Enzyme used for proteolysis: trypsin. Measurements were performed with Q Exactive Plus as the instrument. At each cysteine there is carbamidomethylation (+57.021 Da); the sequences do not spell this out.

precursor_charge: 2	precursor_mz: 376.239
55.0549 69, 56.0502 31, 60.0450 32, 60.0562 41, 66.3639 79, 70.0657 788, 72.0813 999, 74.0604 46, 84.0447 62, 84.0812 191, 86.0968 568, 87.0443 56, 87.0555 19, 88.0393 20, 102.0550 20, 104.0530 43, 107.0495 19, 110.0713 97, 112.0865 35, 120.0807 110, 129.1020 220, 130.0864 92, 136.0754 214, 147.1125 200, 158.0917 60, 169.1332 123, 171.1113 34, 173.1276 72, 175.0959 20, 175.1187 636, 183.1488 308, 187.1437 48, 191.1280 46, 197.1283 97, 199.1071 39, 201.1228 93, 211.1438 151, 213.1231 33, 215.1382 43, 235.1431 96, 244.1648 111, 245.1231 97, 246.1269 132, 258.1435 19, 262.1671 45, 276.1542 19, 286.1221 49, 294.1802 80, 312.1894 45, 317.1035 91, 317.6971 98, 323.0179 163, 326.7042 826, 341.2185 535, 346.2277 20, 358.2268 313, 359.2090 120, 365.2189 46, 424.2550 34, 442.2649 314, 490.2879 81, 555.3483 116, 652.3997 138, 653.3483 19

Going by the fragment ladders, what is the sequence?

The neutral mass calculated from the precursor m/z 376.239 and charge 2+ is 750.463 Da.

y series, read from the C-terminus, starting from water plus a proton (19.018):
y1 147.1125: +128.0947 = K
y2 244.1648: +97.0523 = P
y3 341.2185: +97.0537 = P
y4 442.2649: +101.0464 = T
y5 555.3483: +113.0834 = L/I
y6 652.3997: +97.0514 = P
Remaining mass between the last y ion and MH+: 99.07 = V

The peptide in the match is VPITPPK, at 750.464 Da by calculation. The mass differences alone cannot distinguish L from I.

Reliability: 0.99
Explained peaks:
70.0657,immonium P
72.0813,immonium V
74.0604,immonium T
84.0812,immonium K-NH3
86.0968,immonium L/I
129.1020,y1-H2O
130.0864,y1-NH3
147.1125,y1
169.1332,a2
171.1113,int. TP-CO
183.1488,int. PI-CO
187.1437,int. IT-CO
197.1283,b2
199.1071,int. TP
211.1438,int. PI
213.1231,y4-NH3++
215.1382,int. IT
244.1648,y2
294.1802,int. PIT-H2O
312.1894,int. PIT
317.6971,y6-H2O++
326.7042,y6++
341.2185,y3
424.2550,y4-H2O
442.2649,y4
555.3483,y5
652.3997,y6